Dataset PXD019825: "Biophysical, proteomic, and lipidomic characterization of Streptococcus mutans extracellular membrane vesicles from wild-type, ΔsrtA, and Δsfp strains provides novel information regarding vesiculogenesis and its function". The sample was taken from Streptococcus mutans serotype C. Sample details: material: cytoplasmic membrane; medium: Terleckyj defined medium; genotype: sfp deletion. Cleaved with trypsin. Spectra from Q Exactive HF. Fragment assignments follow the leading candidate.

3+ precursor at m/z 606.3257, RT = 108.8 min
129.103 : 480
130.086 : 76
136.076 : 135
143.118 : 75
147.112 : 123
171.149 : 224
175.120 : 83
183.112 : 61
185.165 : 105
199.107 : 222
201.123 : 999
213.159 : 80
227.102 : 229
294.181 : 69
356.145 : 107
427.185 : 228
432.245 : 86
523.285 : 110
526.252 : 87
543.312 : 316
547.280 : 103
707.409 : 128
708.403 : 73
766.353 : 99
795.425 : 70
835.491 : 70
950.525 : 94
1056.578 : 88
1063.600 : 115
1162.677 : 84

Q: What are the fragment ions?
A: {"147.112": "y1+", "294.181": "y2+", "523.285": "y4+", "707.409": "y6+", "835.491": "y7+", "950.525": "y8+", "1063.600": "y9+", "1162.677": "y10+", "129.103": "y1-H2O+", "130.086": "y1-NH3+", "547.280": "b10-NH3++", "201.123": "a2+", "185.165": "int. VL-CO", "199.107": "int. PE-CO", "213.159": "int. VL", "227.102": "int. PE", "356.145": "int. PEE", "526.252": "int. PEEAV"}

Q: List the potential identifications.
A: DLPEEAVLDKAIQTFK, high